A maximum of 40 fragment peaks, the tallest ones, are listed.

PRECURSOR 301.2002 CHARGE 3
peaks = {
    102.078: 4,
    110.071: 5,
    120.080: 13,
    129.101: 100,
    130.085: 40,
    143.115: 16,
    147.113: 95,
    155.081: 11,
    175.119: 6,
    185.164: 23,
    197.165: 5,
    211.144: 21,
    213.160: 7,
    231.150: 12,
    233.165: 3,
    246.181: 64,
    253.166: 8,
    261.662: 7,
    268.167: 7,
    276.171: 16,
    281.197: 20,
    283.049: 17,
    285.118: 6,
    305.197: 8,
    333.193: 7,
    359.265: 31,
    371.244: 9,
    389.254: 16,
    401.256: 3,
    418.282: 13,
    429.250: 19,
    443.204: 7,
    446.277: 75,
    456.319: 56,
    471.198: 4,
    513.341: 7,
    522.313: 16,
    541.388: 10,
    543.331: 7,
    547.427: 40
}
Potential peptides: {"KFLGPIVK": 0.99}
Mods: none
Molecular formula: C45H76N10O9
Precursor mass error: -1.0 ppm
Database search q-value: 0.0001
Measured neutral mass: 900.579 Da
Peak assignments:
ion	m/z
imm F	120.08
y1-H2O	129.10
y1-NH3	130.09
y1	147.11
int GP	155.08
int IV-CO	185.16
int PI	211.14
int IV	213.16
y2	246.18
int LGP	268.17
b2	276.17
y3	359.27
b3-H2O	371.24
b3	389.25
a4	418.28
b4-NH3	429.25
b4	446.28
y4	456.32
y5	513.34
b5	543.33

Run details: The digestion used trypsin.